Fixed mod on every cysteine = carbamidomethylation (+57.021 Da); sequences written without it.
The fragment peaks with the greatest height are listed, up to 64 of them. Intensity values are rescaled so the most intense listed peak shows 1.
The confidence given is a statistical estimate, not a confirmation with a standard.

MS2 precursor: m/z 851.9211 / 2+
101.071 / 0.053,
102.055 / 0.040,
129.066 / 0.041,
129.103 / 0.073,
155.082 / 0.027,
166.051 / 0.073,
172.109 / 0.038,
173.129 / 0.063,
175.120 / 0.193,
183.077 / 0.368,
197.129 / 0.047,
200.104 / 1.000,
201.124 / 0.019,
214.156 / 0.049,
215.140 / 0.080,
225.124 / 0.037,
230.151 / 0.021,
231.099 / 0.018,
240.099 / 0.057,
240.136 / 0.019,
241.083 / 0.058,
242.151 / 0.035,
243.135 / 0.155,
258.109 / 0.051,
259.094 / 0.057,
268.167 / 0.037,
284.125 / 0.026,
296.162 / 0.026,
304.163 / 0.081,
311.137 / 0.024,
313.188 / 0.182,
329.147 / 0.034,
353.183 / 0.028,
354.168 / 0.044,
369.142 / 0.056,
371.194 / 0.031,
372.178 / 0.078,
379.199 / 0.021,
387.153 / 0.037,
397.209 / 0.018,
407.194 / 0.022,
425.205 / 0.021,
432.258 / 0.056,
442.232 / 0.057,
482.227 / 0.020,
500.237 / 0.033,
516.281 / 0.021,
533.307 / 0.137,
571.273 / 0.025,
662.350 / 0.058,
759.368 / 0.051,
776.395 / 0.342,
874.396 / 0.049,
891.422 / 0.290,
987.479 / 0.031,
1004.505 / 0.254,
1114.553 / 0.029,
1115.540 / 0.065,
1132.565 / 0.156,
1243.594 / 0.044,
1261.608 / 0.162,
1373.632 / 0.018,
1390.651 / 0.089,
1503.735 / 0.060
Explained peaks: Q immonium (101.07) | E immonium (102.06) | a2 (172.11) | y1 (175.12) | b2-NH3 (183.08) | b2 (200.10) | int QL-CO (214.16) | int LE-CO (215.14) | int LE-H2O (225.12) | int TK (230.15) | int ET (231.10) | int EQ-H2O (240.10) | int EE-H2O (241.08) | int QL (242.15) | int LE (243.14) | int EQ (258.11) | int EE (259.09) | b3-NH3 (296.16) | y2 (304.16) | b3 (313.19) | int QLE-H2O (353.18) | int LEE-H2O (354.17) | int EEQ-H2O (369.14) | int QLE (371.19) | int LEE (372.18) | int EEQ (387.15) | b4-NH3 (425.21) | y3 (432.26) | b4 (442.23) | int QLEE (500.24) | y4-NH3 (516.28) | y4 (533.31) | b5 (571.27) | y5 (662.35) | y6-NH3 (759.37) | y6 (776.40) | y7-NH3 (874.40) | y7 (891.42) | y8-NH3 (987.48) | y8 (1004.51) | y9-H2O (1114.55) | y9-NH3 (1115.54) | y9 (1132.57) | y10-H2O (1243.59) | y10 (1261.61) | y11-NH3 (1373.63) | y11 (1390.65) | y12 (1503.74)
Candidate sequences: {"AQLEEQLDNETKER": "99%"}
Molecular formula: C69H115N21O29 | Calculated monoisotopic mass: 1701.8170 Da | Precursor error: +6.3 ppm | Matched intensity: 90% | Bonds covered: 12 of 13 | Source protein: Myosin-9 (MYH9, P35579) | Neutral mass: 1701.828 Da | Stretches of unproven order: A1-Q2

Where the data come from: The sample analysed here came from Homo sapiens. Recorded for this sample: clinical group: histologically normal; time: adult; material: B cells; extract: basic reversed-phase peptide fractionation; method: basic reversed-phase fractionation, LTQ Orbitrap Velos; fraction: 03. Spectra were acquired by HCD fragmentation.